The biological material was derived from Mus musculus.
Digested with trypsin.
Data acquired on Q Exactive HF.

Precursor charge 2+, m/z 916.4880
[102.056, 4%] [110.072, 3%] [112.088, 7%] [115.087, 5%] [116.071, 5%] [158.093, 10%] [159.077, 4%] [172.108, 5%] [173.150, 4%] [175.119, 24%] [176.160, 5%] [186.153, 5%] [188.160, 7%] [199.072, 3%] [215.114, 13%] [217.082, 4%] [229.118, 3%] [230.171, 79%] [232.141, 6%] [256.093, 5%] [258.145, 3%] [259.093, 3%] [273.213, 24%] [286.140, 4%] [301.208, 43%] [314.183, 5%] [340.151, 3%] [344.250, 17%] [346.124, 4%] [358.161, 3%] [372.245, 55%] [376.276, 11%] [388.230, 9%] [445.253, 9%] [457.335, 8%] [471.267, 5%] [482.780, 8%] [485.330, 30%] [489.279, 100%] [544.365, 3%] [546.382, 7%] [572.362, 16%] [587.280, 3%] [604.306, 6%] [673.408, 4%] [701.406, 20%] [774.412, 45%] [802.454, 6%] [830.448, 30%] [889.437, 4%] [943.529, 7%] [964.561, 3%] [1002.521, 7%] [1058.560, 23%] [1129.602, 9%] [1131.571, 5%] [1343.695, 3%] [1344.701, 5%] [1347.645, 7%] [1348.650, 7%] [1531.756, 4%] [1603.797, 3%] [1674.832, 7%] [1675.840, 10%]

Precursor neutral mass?
That works out to 1830.961 Da: (m/z − 1.00728) × 2.

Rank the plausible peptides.
- (tmt)-AALSEELDAVDTGVGR, very high, 99%

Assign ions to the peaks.
imm(E) = 102.056; imm(R-NH3) = 112.088; y1-NH3 = 158.093; int. TG = 159.077; y1 = 175.119; int. SE-H2O = 199.072; y2-NH3 = 215.114; int. SE = 217.082; int. LD = 229.118; intact tag = 230.171; y2 = 232.141; int. TGV = 258.145; int. EE = 259.093; a1 = 273.213; int. DAV = 286.140; b1 = 301.208; y3-NH3 = 314.183; int. ELD-H2O = 340.151; a2 = 344.250; int. SEE = 346.124; int. ELD = 358.161; b2 = 372.245; y4 = 388.230; a3 = 457.335; y5-H2O = 471.267; b3 = 485.330; y5 = 489.279; a4 = 544.365; b4 = 572.362; y6-NH3 = 587.280; y6 = 604.306; a5 = 673.408; b5 = 701.406; y8 = 774.412; a6 = 802.454; b6 = 830.448; y9 = 889.437; b7 = 943.529; y10 = 1002.521; b8 = 1058.560; b9 = 1129.602; y11 = 1131.571; b11 = 1343.695; y13 = 1347.645; y13+i = 1348.650; y15 = 1531.756

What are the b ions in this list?
b1, b2, b3, b4, b5, b6, b7, b8, b9 and b11.